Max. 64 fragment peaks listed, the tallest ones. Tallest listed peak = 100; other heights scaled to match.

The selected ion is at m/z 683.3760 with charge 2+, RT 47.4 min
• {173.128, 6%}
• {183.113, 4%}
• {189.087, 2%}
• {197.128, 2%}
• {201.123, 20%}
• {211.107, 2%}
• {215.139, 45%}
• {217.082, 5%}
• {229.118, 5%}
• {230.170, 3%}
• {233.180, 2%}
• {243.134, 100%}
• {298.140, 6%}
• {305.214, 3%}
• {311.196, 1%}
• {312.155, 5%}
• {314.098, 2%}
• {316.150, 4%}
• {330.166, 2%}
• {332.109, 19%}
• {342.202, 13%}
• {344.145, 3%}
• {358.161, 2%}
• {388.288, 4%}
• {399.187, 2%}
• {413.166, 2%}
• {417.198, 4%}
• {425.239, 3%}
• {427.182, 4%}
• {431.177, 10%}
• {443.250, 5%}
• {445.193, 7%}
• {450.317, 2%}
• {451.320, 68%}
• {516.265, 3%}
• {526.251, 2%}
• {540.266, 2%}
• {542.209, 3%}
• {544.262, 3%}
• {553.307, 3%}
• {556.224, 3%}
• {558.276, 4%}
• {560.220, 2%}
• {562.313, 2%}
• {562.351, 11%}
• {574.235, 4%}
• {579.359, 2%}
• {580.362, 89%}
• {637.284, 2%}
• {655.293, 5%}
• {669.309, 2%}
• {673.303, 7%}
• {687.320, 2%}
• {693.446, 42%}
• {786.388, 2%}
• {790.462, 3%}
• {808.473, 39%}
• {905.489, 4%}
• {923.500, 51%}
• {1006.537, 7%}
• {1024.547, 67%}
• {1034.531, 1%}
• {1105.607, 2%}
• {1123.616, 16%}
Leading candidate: LEVTDDLEK(tmtpro)
Estimated confidence: almost certain
PTMs: a TMTpro tag on K9 | Mass error: +1.1 ppm | Share of listed intensity explained: 93% | Bond coverage: 7 of 8 | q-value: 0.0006 | Source protein: Protein phosphatase 1A (Ppm1a, P49443) | Location: 258-266 | Organism: Mus musculus | Measured neutral mass: 1364.737 Da | Residues the ladder does not order: L1-E2
Fragment annotation: 173.128 is internal VT-28, 183.113 is internal VT-18, 189.087 is internal TD-28, 201.123 is internal VT, 211.107 is internal EV-18, 215.139 is a2, 217.082 is internal TD, 229.118 is internal EV, 243.134 is b2, 298.140 is internal VTD-18, 305.214 is intact tag, 312.155 is internal EVT-18, 314.098 is internal TDD-18, 316.150 is internal VTD, 330.166 is internal EVT, 332.109 is internal TDD, 342.202 is b3, 344.145 is internal DDL, 358.161 is internal DLE, 425.239 is b4-18, 431.177 is internal VTDD, 443.250 is b4, 445.193 is internal EVTD, 451.320 is y1, 540.266 is b5-18, 553.307 is y7-18^2, 558.276 is b5, 562.313 is y7^2, 562.351 is y2-18, 580.362 is y2, 655.293 is b6-18, 673.303 is b6, 693.446 is y3, 786.388 is b7, 790.462 is y4-18, 808.473 is y4, 905.489 is y5-18, 923.500 is y5, 1006.537 is y6-18, 1024.547 is y6, 1105.607 is y7-18, 1123.616 is y7

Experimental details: The sample was prepared from Mus musculus. The sample: extract: streptavidin-enriched biotinylated proteins; fraction: fraction 1. The sample was digested using trypsin. Fragmentation technique: HCD.